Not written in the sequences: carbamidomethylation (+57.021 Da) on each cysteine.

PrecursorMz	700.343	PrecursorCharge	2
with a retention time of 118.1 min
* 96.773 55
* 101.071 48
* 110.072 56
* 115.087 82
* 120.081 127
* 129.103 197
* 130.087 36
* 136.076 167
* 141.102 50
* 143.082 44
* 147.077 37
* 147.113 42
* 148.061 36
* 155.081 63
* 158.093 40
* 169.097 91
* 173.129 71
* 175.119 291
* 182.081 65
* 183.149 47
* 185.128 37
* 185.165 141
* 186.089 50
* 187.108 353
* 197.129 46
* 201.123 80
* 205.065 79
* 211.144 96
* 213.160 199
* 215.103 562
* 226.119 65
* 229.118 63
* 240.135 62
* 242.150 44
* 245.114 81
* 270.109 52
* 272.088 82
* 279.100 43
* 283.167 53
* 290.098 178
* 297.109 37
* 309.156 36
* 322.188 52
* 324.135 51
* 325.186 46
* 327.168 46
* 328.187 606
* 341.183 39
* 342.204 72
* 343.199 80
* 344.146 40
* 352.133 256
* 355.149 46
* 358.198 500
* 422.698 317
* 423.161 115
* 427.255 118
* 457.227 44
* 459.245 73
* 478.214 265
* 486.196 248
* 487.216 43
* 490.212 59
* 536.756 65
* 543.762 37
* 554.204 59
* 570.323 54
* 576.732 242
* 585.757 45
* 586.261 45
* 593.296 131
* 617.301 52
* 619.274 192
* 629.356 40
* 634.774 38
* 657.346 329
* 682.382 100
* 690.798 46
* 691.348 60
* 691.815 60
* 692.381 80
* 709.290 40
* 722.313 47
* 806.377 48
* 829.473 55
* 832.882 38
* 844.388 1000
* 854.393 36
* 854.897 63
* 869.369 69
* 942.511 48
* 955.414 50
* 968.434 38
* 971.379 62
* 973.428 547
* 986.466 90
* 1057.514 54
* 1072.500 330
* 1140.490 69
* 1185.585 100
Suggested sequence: DVLVEPQCHFR
ID confidence: very high, 99%
Calculated mass: 1398.6714 Da | Cleavages seen: 8 of 10 | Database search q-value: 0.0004
What each peak is: 175.119 -> y1, 322.188 -> y2, 459.245 -> y3, 619.274 -> y4, 844.388 -> y6, 422.698 -> y6²⁺, 973.428 -> y7, 487.216 -> y7²⁺, 1072.500 -> y8, 536.756 -> y8²⁺, 1185.585 -> y9, 593.296 -> y9²⁺, 215.103 -> b2, 328.187 -> b3, 427.255 -> b4, 158.093 -> y1-NH3, 955.414 -> y7-H2O, 478.214 -> y7-H2O²⁺, 187.108 -> a2, 185.165 -> int. VL-CO, 201.123 -> int. VE-CO, 213.160 -> int. VL, 226.119 -> int. PQ, 229.118 -> int. VE, 342.204 -> int. LVE, 101.071 -> imm(Q), 110.072 -> imm(H), 120.081 -> imm(F)

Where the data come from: Proteolysis was carried out with trypsin. Mass spectrometer Q Exactive, fragmentation HCD.